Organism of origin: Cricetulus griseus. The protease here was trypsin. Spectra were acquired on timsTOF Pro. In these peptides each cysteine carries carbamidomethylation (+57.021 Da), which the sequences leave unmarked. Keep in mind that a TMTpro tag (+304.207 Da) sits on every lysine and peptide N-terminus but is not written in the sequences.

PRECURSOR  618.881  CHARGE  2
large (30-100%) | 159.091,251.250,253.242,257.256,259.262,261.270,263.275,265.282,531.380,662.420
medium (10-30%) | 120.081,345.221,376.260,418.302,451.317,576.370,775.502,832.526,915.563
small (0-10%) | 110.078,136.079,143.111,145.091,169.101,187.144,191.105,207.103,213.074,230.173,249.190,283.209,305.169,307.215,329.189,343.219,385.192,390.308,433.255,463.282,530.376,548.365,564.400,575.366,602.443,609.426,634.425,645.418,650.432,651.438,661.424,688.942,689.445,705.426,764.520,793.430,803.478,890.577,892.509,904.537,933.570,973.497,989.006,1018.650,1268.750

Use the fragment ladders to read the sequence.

Precursor m/z 618.881, charge 2+, neutral mass 1235.747 Da.

Reading the b ions from the N-terminus, with a proton (1.007) as the start:
b1 418.302: +417.295 = L/I with the terminal +304.21
b2 531.380: +113.078 = L/I
b3 662.420: +131.040 = M
b4 775.502: +113.082 = L/I
b5 832.526: +57.024 = G
b6 933.570: +101.044 = T
Delta (MH+ - H2O - last b): 285.17 = residues not identified by this step

The steps fix LLMLGT[285.17 Da], where a mass stands for residues that they leave open. I and L are not distinguished.

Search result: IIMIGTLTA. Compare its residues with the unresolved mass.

285.17 Da is LTA, whose residues add up to 285.169.
Whole peptide: calculated 1235.748 Da, measured 1235.747.

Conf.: very strong
Marked peaks:
b3: 662.420
b2: 531.380
b5: 832.526
b1: 418.302
b6-H2O: 915.563
b4: 775.502
b6: 933.570
y2: 191.105
a3: 634.425